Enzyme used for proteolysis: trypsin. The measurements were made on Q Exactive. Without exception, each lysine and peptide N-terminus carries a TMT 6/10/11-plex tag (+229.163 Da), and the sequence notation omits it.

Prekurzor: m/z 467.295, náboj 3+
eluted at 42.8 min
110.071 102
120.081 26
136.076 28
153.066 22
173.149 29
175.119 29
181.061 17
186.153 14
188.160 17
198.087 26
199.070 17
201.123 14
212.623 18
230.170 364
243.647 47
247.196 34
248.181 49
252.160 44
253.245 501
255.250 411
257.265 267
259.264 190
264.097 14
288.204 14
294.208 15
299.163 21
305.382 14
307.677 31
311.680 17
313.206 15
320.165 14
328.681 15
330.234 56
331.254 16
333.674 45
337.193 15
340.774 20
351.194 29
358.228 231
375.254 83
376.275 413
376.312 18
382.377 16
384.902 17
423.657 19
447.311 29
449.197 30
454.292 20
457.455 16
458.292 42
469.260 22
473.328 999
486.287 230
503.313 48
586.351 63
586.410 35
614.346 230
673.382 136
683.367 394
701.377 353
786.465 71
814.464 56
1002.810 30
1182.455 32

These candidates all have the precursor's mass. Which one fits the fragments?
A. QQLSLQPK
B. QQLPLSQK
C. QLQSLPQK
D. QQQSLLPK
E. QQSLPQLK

The answer is QQQSLLPK, option D. Totals of matched b and y ions: 4 for A, 3 for B, 2 for C, 8 for D and 3 for E.

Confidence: firm, 99%
Ion assignments:
376.28 → y1 +K
473.33 → y2 +P
586.41 → y3 +L
358.23 → b1 +Q
486.29 → b2 +Q
614.35 → b3 +Q
701.38 → b4 +S
814.46 → b5 +L
469.26 → b2-NH3
683.37 → b4-H2O
330.23 → a1
458.29 → a2
586.35 → a3
673.38 → a4
786.47 → a5
201.12 → internal SL
230.17 → intact tag